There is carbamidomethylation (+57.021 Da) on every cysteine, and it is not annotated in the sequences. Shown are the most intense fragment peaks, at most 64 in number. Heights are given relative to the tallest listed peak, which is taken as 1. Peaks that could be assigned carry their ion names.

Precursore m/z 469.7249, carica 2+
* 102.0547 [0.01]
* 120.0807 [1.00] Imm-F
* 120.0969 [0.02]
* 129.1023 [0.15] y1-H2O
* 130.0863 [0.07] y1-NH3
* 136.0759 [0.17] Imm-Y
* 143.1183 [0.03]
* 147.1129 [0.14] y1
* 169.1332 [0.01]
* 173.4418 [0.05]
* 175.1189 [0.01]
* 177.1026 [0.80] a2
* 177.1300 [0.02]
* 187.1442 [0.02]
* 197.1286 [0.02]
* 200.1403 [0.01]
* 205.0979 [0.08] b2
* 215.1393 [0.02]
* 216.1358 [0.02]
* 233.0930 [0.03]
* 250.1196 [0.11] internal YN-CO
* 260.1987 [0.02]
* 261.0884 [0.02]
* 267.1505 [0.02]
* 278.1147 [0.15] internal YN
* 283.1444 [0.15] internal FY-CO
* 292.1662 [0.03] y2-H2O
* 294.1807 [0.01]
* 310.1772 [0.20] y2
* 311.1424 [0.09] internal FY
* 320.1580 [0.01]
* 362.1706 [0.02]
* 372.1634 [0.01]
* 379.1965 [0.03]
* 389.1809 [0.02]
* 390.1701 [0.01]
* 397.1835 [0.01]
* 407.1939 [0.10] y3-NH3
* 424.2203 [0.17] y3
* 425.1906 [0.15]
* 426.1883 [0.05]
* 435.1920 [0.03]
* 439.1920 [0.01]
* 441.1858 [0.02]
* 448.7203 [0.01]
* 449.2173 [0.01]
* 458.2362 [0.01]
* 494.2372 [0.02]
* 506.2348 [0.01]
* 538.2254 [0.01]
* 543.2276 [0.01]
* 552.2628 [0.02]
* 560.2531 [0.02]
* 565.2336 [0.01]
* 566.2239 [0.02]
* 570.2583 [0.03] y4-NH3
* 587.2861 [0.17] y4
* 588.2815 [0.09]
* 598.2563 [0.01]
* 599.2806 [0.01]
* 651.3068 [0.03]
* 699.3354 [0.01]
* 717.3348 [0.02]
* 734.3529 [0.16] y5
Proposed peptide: GFFYNYK
Estimated confidence: very high
Molecular formula: C48H59N9O11
Bonds covered: 5 of 6
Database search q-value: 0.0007
Source protein: Heptosyltransferase (HMPREF0397_0069, D5RA34)
Location: 121-127
Observed mass: 937.435 Da

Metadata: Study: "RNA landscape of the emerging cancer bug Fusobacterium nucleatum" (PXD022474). The sample derives from Fusobacterium nucleatum subsp. nucleatum ATCC 23726. The sample: strain: ATCC 23726. The protease used was trypsin. Instrument: Orbitrap Fusion (fragmentation by HCD).